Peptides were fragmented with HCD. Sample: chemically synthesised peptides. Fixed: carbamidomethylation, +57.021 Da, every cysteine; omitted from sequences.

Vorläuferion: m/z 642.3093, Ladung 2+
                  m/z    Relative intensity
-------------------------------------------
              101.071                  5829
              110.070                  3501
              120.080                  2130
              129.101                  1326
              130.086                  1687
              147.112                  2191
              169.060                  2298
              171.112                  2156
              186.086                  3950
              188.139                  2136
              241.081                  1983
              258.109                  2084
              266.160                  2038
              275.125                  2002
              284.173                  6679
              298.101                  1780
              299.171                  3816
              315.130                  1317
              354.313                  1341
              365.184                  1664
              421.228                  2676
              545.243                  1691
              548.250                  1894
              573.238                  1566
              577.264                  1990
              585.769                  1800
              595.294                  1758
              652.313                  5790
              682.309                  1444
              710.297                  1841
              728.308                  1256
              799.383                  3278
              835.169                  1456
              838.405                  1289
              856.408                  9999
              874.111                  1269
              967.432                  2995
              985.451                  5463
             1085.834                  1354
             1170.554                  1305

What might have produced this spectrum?
LGQEGFGSSHHK
Probability: 0.99

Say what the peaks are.
147.112 y(1), 284.173 y(2), 421.228 y(3), 595.294 y(5), 652.313 y(6), 799.383 y(7), 856.408 y(8), 985.451 y(9), 585.769 y(11)(2+), 171.112 b(2), 299.171 b(3), 129.101 y(1)-H2O, 130.086 y(1)-NH3, 266.160 y(2)-H2O, 838.405 y(8)-H2O, 967.432 y(9)-H2O, 548.250 y(10)-H2O(2+), 577.264 y(11)-NH3(2+), 186.086 int(GQ), 258.109 int(QE), 275.125 int(HH), 315.130 int(GQE), 101.071 imm. Q, 110.070 imm. H, 120.080 imm. F

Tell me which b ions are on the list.
b2 and b3.

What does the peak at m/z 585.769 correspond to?
The signal at m/z 585.769 corresponds to y(11)(2+), namely the last 11 residues (GQEGFGSSHHK), charge 2+.